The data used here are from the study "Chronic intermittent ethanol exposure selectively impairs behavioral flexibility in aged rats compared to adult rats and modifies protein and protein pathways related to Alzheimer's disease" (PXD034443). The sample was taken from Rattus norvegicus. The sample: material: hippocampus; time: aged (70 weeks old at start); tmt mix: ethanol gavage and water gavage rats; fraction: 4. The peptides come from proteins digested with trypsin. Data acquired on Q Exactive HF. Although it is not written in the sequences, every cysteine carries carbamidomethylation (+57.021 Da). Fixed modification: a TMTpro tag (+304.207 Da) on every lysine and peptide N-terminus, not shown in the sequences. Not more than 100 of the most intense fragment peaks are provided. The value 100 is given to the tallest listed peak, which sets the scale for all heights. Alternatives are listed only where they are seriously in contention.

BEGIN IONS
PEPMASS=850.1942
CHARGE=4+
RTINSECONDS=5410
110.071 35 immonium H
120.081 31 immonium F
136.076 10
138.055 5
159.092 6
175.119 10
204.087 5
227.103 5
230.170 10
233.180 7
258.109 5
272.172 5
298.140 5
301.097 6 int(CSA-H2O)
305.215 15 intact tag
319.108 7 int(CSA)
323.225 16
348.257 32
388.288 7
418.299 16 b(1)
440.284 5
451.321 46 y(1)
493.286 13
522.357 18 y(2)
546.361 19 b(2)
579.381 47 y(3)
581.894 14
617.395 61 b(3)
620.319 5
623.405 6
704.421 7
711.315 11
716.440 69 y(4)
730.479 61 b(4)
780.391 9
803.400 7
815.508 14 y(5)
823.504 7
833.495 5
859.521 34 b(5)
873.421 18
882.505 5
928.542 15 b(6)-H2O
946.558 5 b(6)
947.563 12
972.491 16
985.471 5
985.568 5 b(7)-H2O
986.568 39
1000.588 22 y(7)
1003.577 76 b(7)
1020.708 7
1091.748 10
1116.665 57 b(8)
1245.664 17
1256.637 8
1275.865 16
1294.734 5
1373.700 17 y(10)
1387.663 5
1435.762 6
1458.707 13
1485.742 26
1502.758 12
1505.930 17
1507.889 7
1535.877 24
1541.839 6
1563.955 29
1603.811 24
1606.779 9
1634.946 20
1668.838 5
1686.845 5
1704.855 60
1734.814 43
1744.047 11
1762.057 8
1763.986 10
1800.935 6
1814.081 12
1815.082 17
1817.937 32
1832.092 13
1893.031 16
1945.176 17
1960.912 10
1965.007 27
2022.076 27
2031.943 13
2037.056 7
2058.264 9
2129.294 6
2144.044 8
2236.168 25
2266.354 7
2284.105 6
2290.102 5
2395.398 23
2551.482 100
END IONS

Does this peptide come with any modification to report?
Modifications to report: none.

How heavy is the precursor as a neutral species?
Result 3396.748 Da; calc: (m/z − 1.00728) × 4.

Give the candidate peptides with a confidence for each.
LQALESGLCSAFLTTQEEDGQVHGAK (prob. 0.99)